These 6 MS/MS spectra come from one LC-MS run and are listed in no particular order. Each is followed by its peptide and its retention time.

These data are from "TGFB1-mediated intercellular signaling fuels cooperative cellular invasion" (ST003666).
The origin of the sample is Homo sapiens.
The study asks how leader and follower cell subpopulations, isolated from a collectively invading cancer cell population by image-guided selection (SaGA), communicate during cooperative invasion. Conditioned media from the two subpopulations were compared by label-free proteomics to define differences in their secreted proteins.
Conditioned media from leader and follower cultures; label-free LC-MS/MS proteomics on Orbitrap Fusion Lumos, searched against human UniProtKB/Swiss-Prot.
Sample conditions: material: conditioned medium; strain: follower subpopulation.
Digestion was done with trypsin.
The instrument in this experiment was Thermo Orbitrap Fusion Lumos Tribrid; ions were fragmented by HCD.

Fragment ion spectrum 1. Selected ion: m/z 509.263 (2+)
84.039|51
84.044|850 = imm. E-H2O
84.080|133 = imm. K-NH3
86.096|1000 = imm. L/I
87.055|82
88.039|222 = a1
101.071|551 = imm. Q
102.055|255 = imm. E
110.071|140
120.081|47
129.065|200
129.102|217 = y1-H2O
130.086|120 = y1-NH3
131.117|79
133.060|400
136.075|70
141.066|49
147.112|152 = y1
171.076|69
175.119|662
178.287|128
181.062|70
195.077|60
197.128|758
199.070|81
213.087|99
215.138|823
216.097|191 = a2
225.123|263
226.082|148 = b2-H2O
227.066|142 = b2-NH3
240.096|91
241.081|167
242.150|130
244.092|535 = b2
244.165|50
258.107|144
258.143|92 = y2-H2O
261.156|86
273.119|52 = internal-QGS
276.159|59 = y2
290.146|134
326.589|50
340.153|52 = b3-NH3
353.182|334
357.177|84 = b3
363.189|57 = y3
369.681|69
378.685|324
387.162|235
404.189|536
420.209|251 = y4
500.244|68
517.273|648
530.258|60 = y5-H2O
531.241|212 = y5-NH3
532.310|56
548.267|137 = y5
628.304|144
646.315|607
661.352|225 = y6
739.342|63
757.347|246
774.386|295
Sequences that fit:
* DQLLQGSEK (prob. 99%)
tR = 7.6 min

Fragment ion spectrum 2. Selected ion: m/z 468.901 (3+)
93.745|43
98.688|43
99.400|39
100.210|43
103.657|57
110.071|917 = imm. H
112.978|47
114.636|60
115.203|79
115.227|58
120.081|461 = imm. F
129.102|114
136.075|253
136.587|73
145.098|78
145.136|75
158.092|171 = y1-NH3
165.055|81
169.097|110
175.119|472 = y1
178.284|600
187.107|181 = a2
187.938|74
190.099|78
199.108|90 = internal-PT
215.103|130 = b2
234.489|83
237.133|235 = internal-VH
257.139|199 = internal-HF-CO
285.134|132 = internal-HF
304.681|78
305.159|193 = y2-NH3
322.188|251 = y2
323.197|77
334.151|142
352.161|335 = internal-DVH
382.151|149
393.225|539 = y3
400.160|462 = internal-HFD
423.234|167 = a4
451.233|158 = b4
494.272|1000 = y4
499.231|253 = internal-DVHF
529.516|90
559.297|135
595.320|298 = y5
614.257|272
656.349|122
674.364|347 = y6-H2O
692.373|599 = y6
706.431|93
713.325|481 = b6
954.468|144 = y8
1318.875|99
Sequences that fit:
* VDVHFDPTTAFR (prob. 95%)
tR = 33.7 min

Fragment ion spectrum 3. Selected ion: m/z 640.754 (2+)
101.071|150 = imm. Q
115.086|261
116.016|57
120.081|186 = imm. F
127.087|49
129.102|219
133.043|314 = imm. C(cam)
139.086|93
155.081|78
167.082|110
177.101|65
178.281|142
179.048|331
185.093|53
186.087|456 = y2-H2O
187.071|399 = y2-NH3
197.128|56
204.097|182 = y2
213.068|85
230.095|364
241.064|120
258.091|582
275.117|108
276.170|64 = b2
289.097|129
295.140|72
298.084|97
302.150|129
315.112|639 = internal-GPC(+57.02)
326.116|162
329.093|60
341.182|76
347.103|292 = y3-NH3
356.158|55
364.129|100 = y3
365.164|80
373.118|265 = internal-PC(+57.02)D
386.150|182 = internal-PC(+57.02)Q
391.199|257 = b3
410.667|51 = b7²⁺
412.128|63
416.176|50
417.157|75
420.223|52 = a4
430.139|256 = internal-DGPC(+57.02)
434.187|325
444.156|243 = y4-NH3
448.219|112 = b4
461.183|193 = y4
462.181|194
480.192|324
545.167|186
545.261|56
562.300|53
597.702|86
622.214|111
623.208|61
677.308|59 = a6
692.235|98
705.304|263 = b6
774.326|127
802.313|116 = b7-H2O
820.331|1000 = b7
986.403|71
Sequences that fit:
* KFDGPC(+57.02)DPC(+57.02)QG (prob. 99%)
tR = 9.0 min

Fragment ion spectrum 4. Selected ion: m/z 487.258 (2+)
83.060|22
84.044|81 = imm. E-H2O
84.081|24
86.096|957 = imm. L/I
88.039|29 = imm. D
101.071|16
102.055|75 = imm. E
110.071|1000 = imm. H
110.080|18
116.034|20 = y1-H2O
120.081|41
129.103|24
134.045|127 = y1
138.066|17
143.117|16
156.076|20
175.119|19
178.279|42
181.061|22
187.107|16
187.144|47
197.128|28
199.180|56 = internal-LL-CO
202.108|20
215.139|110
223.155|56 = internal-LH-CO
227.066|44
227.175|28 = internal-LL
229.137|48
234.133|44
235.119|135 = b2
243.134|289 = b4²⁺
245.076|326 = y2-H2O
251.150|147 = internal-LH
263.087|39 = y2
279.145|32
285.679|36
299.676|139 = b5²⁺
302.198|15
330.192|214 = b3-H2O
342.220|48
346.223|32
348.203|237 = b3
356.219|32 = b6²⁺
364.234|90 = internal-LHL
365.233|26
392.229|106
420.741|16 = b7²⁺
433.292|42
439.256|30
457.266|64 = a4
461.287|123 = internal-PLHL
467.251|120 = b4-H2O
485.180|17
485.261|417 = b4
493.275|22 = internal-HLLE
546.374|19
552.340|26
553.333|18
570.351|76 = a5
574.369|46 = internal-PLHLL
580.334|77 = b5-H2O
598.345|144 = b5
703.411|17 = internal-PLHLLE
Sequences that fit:
* HPLHLLED (prob. 98%)
tR = 14.9 min

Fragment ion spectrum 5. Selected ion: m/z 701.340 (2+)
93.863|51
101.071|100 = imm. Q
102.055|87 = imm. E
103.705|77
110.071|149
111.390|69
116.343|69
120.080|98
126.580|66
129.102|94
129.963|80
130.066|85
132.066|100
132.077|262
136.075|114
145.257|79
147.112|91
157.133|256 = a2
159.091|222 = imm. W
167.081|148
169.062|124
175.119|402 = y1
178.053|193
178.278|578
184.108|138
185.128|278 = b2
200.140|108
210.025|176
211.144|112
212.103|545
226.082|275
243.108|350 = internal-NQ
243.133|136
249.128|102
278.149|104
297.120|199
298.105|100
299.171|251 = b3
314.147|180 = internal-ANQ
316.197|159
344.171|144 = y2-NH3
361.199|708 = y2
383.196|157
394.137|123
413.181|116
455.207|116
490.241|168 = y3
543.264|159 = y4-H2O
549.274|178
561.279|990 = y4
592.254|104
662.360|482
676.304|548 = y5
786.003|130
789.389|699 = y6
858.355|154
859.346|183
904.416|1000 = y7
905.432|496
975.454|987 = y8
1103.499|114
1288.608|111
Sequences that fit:
* LANQADLDAEWR (prob. 99%)
tR = 23.6 min

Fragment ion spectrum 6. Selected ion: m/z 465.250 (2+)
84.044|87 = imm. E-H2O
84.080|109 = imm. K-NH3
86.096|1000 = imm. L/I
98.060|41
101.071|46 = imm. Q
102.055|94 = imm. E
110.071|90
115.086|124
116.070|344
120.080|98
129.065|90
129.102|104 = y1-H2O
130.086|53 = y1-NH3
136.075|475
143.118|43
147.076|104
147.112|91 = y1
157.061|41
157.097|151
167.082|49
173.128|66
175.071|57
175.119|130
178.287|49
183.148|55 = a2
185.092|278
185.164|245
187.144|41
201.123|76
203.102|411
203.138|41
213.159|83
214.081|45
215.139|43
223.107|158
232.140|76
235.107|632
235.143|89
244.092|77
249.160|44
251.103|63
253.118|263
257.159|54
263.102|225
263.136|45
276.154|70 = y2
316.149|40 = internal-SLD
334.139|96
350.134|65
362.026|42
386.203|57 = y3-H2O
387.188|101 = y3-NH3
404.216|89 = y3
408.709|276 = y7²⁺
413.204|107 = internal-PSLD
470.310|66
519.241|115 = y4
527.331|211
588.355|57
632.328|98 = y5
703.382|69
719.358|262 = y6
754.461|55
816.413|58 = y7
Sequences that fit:
* IPSLDQEK (prob. 99%)
tR = 10.8 min